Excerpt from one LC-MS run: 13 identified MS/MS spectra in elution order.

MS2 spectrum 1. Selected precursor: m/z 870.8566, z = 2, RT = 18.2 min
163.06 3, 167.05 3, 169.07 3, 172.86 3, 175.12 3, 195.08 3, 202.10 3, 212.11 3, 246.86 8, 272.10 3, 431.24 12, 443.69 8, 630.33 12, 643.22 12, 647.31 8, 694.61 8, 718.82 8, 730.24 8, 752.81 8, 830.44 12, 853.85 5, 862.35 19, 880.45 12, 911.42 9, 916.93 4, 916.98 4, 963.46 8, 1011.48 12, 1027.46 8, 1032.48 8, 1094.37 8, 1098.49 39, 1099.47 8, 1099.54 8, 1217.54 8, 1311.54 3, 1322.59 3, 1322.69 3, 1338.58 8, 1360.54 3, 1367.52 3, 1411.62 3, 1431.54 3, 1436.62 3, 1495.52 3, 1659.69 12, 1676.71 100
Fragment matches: 175.12 y1, 431.24 y4, 630.33 y6, 1011.48 y9, 1098.49 y10, 1322.59 y12, 1436.62 y13, 718.82 y13²⁺, 643.22 b5, 730.24 b6, 1367.52 b12, 1217.54 y11-H2O, 1094.37 b9-NH3, 862.35 precursor-NH3²⁺
Putative IDs: {"(ac)-M(ox)DNSHSMSYQAGQAR": "99%"}
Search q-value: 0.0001
Neutral mass: 1739.699 Da

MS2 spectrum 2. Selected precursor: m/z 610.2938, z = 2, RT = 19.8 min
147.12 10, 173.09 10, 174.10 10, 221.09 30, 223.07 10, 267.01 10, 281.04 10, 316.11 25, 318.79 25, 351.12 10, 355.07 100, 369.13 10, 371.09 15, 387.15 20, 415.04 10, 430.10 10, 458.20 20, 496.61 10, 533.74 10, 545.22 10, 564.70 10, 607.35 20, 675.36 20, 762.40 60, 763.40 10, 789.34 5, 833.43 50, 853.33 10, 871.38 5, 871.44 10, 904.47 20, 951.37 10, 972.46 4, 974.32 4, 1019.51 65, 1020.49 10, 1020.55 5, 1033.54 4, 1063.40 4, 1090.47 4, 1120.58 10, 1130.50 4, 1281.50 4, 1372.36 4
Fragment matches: 675.36 y7, 762.40 y8, 833.43 y9, 904.47 y10, 1019.51 y11, 316.11 b3, 387.15 b4, 545.22 b6
Putative IDs: {"AEDAASGVSDGLK": "90%"}
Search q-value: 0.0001
Neutral mass: 1218.573 Da

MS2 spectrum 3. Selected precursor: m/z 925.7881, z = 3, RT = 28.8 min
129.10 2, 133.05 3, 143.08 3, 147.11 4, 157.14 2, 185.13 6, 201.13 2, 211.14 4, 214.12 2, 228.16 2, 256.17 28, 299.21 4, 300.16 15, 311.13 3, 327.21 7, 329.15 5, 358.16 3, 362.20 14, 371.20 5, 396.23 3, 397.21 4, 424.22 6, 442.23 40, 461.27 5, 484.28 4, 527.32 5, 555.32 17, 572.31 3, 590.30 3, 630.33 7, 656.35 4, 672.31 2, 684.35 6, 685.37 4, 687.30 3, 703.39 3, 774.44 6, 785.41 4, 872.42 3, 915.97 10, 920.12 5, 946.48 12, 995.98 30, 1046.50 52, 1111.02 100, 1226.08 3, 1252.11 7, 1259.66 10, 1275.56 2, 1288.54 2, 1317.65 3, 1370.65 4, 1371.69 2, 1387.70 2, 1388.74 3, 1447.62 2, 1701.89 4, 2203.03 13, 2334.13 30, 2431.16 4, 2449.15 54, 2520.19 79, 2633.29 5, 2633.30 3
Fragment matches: 147.11 y1, 362.20 y3, 461.27 y4, 703.39 y6, 774.44 y7, 946.48 y9, 1259.66 y12, 630.33 y12²⁺, 1387.70 y13, 1701.89 y16, 915.97 y17²⁺, 995.98 y18²⁺, 1046.50 y19²⁺, 1111.02 y20²⁺, 2334.13 y21, 2449.15 y22, 2520.19 y23, 2633.29 y24, 256.17 b3, 327.21 b4, 442.23 b5, 555.32 b6, 684.35 b7, 785.41 b8, 1275.56 b12, 572.31 y5-H2O, 872.42 y8-NH3, 2203.03 y20-H2O, 2431.16 y22-H2O, 1252.11 y23-NH3²⁺, 424.22 b5-H2O, 299.21 a4, 527.32 a6, 920.12 precursor-NH3³⁺, 185.13 internal-AI, 300.16 internal-IAD, 358.16 internal-DIE, 371.20 internal-AIAD
Putative IDs: {"AAIADIETC(cam)ENSLQGQKGDALEVSQK": "99%"}
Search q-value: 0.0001
Protein: Pectinesterase (CEY00_Acc29727, A0A2R6PDR9)
Protein positions: 137-162
Taxon: Actinidia chinensis
Neutral mass: 2774.342 Da

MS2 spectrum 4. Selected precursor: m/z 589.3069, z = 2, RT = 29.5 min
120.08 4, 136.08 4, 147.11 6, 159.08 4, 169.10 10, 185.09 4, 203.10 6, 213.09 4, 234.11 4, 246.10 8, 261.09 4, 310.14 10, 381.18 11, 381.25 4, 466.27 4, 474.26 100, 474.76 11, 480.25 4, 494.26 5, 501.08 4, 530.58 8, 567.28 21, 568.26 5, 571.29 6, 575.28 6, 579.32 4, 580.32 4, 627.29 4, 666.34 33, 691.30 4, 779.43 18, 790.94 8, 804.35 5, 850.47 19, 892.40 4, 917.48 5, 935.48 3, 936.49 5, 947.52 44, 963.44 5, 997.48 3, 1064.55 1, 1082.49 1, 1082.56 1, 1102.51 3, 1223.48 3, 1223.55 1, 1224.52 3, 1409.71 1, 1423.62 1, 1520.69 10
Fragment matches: 147.11 y1, 480.25 y4, 567.28 y5, 666.34 y6, 779.43 y7, 850.47 y8, 947.52 y9, 474.26 y9²⁺, 213.09 b2-H2O, 310.14 b3-H2O, 381.18 b4-H2O, 494.26 b5-H2O, 203.10 a2, 169.10 internal-PA
Putative IDs: {"ETPAIVSFGEK": "99%"}
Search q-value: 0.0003
Neutral mass: 1176.599 Da

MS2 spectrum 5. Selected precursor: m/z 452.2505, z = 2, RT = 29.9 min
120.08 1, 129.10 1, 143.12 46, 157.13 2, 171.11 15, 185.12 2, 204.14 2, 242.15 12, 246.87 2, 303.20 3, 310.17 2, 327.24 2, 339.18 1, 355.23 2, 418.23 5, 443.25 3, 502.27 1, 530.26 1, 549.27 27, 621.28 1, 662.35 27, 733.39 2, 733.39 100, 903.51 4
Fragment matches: 204.14 y2, 303.20 y3, 418.23 y4, 549.27 y5, 662.35 y6, 733.39 y7, 171.11 b2, 242.15 b3, 355.23 b4, 129.10 y1-H2O, 143.12 a2, 327.24 a4, 443.25 precursor-H2O²⁺
Putative IDs: {"GIALMDVGK": "99%"}
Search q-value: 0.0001
Neutral mass: 902.486 Da

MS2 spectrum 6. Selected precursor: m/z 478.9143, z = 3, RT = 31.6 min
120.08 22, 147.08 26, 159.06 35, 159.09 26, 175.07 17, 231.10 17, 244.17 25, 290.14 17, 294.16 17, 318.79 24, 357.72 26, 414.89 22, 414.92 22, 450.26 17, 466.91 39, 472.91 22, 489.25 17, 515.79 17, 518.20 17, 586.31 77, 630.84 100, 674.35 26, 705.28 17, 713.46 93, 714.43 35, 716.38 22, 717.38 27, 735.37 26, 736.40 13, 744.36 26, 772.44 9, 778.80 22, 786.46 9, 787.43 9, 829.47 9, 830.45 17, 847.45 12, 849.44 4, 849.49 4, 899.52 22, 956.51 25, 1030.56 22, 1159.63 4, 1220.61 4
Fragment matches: 713.46 y6, 899.52 y7, 450.26 y7²⁺, 1030.56 y8, 515.79 y8²⁺, 1159.63 y9, 630.84 y10²⁺, 674.35 y11²⁺, 175.07 b2, 518.20 b5-H2O, 147.08 a2, 472.91 precursor-H2O³⁺, 159.09 imm(W)
Putative IDs: {"SSTEMWPDLIKK": "99%"}
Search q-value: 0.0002
Protein: Beta-galactosidase (CEY00_Acc12936, A0A2R6QUL1)
Protein positions: 50-61
Taxon: Actinidia chinensis
Neutral mass: 1433.721 Da

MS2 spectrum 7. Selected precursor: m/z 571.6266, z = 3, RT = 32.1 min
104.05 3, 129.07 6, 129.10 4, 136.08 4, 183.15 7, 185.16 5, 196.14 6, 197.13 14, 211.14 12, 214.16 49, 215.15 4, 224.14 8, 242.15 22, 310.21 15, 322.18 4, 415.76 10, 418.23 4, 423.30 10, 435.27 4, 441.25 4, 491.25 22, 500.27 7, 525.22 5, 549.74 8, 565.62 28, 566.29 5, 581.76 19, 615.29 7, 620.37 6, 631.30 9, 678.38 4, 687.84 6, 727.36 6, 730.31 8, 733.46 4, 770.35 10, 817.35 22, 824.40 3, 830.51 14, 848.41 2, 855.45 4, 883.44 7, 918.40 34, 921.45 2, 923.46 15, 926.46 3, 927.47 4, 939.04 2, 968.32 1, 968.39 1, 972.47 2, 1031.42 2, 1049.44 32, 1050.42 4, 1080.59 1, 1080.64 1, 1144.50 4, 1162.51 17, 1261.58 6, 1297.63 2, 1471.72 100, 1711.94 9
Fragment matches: 615.29 y5, 730.31 y6, 817.35 y7, 918.40 y8, 1049.44 y9, 525.22 y9²⁺, 1162.51 y10, 581.76 y10²⁺, 1261.58 y11, 631.30 y11²⁺, 687.84 y12²⁺, 1471.72 y13, 491.25 y13³⁺, 242.15 b2, 1031.42 y9-H2O, 1144.50 y10-H2O, 727.36 y13-H2O²⁺, 224.14 b2-H2O, 1080.59 b10-H2O, 1297.63 b12-NH3, 214.16 a2, 565.62 precursor-H2O³⁺, 183.15 internal-IP-CO, 211.14 internal-IP, 310.21 internal-PLV, 423.30 internal-IPLV, 104.05 imm(M)
Putative IDs: {"QIPLVIMTSDDTHSR": "99%"}
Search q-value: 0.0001
Protein: UTP-monosaccharide-1-phosphate uridylyltransferase (CEY00_Acc24082, A0A2R6Q143)
Protein positions: 199-213
Taxon: Actinidia chinensis
Neutral mass: 1711.858 Da

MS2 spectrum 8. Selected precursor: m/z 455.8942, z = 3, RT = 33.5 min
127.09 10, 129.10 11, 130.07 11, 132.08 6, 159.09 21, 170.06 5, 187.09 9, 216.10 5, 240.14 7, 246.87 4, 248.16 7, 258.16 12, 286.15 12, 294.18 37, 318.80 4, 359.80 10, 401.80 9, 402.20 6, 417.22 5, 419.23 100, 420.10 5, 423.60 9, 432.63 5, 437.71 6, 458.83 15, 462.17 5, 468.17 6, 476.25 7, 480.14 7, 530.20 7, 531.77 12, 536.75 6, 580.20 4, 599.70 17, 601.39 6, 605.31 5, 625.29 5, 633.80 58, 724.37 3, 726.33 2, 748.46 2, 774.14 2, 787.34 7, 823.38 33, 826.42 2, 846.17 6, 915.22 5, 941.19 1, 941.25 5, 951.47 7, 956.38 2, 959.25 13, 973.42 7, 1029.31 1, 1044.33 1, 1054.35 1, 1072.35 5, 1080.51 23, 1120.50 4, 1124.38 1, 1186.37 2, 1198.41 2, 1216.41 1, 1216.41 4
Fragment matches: 294.18 y2, 726.33 y5, 823.38 y6, 951.47 y7, 476.25 y7²⁺, 1080.51 y8, 633.80 y9²⁺, 286.15 b2, 826.42 b6, 536.75 b8²⁺, 129.10 y1-H2O, 531.77 y8-H2O²⁺, 625.29 y9-NH3²⁺, 258.16 a2, 159.09 imm(W)
Putative IDs: {"VWEKPWMDFK": "99%"}
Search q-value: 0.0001
Protein: Cysteine proteinase inhibitor (CEY00_Acc30349, A0A2R6PFI5)
Protein positions: 86-95
Taxon: Actinidia chinensis
Neutral mass: 1364.661 Da

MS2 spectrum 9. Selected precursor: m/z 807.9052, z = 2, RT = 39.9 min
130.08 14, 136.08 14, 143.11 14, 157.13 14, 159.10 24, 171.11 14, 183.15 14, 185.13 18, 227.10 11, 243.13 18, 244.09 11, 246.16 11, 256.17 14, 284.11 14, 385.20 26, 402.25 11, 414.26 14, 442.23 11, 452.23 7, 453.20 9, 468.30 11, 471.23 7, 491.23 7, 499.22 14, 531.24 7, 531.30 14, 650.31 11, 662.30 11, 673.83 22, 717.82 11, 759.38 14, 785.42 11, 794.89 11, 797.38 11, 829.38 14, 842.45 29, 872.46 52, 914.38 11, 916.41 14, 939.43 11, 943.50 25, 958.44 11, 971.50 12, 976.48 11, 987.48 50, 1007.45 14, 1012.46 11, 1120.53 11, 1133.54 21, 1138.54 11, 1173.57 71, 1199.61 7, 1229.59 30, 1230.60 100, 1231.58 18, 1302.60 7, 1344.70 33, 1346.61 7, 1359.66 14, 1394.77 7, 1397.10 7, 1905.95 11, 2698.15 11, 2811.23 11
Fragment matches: 402.25 y4, 872.46 y9, 987.48 y10, 1173.57 y11, 1359.66 y12, 185.13 b2, 256.17 b3, 157.13 a2
Putative IDs: {"ALAWWDGGDQILGGR": "90%"}
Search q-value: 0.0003
Protein: Transport and Golgi organization like (CEY00_Acc10871, A0A2R6R728)
Protein positions: 32-46
Taxon: Actinidia chinensis
Neutral mass: 1613.796 Da

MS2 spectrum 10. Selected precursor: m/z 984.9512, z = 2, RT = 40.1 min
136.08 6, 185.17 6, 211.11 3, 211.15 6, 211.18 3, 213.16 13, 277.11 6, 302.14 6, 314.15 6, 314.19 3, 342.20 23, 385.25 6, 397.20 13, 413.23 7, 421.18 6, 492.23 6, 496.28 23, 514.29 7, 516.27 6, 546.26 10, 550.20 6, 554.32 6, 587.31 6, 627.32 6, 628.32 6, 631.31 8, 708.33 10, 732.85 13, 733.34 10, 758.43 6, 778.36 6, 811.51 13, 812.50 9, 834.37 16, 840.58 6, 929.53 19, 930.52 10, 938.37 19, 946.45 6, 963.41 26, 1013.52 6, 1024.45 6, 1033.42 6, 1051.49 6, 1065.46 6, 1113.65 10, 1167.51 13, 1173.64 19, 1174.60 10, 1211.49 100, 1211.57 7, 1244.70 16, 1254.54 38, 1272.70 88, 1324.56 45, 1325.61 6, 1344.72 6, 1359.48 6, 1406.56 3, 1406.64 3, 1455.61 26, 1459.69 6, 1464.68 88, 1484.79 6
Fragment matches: 492.23 y3, 938.37 y7, 1211.49 y9, 1324.56 y10, 1455.61 y11, 213.16 b2, 342.20 b3, 514.29 b5, 758.43 b7, 1033.42 y8-H2O, 496.28 b5-H2O, 627.32 b6-H2O, 1013.52 b9-H2O, 185.17 a2
Putative IDs: {"VLEATMIC(cam)IDDSEWMR": "90%"}
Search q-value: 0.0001
Protein: 26S proteasome regulatory subunit RPN10 (CEY00_Acc24439, A0A2R6Q253)
Protein positions: 2-17
Taxon: Actinidia chinensis
Neutral mass: 1967.888 Da

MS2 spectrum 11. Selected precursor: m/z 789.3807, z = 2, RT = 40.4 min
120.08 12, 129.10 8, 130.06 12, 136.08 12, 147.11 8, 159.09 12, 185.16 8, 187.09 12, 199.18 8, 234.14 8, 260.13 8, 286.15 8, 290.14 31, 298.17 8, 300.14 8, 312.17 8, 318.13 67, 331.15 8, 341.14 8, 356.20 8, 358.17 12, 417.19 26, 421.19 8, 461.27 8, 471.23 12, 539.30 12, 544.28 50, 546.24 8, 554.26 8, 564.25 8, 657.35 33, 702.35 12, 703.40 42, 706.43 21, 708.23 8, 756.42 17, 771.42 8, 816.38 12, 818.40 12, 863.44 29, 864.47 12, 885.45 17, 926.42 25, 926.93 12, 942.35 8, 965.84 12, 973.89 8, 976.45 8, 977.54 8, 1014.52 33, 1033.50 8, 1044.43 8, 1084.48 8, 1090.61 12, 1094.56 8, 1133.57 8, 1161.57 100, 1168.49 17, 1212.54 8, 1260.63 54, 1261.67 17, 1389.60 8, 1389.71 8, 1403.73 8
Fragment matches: 147.11 y1, 544.28 y5, 657.35 y6, 756.42 y7, 885.45 y8, 1014.52 y9, 1161.57 y10, 1260.63 y11, 318.13 b2, 417.19 b3, 564.25 b4, 546.24 b4-H2O, 290.14 a2, 120.08 imm(F), 159.09 imm(W)
Putative IDs: {"MWVFEEVLPNGEK": "90%"}
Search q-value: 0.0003
Protein: Glycerol-3-phosphate dehydrogenase [NAD(+)] (CEY00_Acc05620, A0A2R6RJI5)
Protein positions: 62-74
Taxon: Actinidia chinensis
Neutral mass: 1576.747 Da

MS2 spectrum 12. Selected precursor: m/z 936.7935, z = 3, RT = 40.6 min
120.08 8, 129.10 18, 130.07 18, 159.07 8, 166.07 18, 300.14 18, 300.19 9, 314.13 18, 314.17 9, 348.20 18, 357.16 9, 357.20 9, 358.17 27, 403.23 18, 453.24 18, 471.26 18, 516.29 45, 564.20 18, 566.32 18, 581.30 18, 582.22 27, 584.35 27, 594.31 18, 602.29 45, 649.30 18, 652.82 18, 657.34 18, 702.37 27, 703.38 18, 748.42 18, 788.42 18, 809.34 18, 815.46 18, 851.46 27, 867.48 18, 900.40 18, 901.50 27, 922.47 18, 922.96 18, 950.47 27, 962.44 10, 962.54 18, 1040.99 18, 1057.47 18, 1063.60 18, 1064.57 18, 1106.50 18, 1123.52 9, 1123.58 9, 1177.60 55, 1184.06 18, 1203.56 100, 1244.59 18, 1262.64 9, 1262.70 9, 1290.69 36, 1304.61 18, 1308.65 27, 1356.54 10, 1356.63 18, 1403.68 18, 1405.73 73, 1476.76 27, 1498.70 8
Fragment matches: 403.23 y3, 1106.50 y9, 1203.56 y10, 602.29 y10²⁺, 1304.61 y11, 1403.68 y12, 358.17 b4, 471.26 b5, 584.35 b6, 788.42 b8, 901.50 b9, 1064.57 b10, 1308.65 b12, 453.24 b5-H2O, 120.08 imm(F)
Putative IDs: {"TGQALIFGIYDEPVTPGQC(cam)NMIVER": "99%"}
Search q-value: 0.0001
Neutral mass: 2807.359 Da

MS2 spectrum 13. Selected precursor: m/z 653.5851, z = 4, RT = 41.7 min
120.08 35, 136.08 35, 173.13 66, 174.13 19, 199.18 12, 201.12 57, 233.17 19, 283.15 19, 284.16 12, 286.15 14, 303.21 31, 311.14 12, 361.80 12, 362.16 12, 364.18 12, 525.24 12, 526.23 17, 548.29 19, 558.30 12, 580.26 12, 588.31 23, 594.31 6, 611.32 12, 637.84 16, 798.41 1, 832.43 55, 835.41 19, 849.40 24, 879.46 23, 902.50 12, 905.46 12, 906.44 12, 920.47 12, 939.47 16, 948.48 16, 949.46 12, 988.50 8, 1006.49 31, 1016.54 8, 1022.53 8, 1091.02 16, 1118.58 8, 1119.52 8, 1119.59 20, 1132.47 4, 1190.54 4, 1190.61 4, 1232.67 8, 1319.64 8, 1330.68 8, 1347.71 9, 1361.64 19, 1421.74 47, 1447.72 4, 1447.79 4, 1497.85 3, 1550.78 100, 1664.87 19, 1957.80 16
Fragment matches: 303.21 y2, 588.31 y9²⁺, 637.84 y10²⁺, 1421.74 y11, 1550.78 y12, 832.43 y13²⁺, 939.47 y15²⁺, 1091.02 y18²⁺, 849.40 b8, 948.48 b9, 1190.61 b11, 1319.64 b12-H2O, 233.17 a2, 120.08 imm(F)
Putative IDs: {"LFGLDSTDVIEFVQDRPFNDKR": "90%"}
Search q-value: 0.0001
Protein: UDP-4-keto-6-deoxy-D-glucose 3,5-epimerase/UDP-4-keto-L-rhamnose 4-keto-reductase (CEY00_Acc10023, A0A2R6R4P6)
Protein positions: 272-293
Taxon: Actinidia chinensis
Neutral mass: 2610.311 Da

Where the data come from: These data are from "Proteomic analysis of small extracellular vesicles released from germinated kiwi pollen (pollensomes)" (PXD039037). Sample species: Actinidia chinensis. Conditions of this sample: material: extracellular vesicles from pollen; treatment: germinated pollen; medium: germination medium (10% sucrose, boric acid, calcium nitrate). The protease here was trypsin. The instrument was TripleTOF 6600.